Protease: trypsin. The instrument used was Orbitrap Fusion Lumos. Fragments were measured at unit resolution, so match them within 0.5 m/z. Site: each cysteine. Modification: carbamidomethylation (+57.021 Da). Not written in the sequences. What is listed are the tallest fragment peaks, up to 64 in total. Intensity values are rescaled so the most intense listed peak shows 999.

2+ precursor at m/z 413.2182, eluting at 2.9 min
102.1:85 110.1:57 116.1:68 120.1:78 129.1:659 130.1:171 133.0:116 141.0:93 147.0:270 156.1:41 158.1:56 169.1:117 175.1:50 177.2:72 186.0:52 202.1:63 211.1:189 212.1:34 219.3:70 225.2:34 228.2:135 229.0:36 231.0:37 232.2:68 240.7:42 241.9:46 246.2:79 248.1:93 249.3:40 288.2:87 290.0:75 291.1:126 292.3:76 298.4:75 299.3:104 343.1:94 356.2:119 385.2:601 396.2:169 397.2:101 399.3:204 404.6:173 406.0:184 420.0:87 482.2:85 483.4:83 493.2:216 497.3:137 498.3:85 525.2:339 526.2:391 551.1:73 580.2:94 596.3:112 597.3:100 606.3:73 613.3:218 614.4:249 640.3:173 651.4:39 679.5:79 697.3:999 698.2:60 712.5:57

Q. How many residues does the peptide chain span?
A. Length: 7 residues.

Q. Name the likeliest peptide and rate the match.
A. KGFSCVK - almost certain

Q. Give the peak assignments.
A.
147.0 → y1 +K
246.2 → y2 +V
406.0 → y3 +C
493.2 → y4 +S
640.3 → y5 +F
697.3 → y6 +G
186.0 → b2 +KG
580.2 → b5 +FSC
129.1 → y1-H2O
228.2 → y2-H2O
169.1 → b2-NH3
158.1 → a2
120.1 → imm F
698.2 → y6 M+1

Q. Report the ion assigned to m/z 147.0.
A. That's y1 at m/z 147.0, in other words the last residue (K), charge 1+.

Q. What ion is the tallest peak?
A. The peak at m/z 697.3 comes from y6, that is, the last 6 residues (GFSCVK), charge 1+.

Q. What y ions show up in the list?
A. y1, y2, y3, y4, y5 and y6.

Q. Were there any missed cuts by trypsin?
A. 1 found, after K1.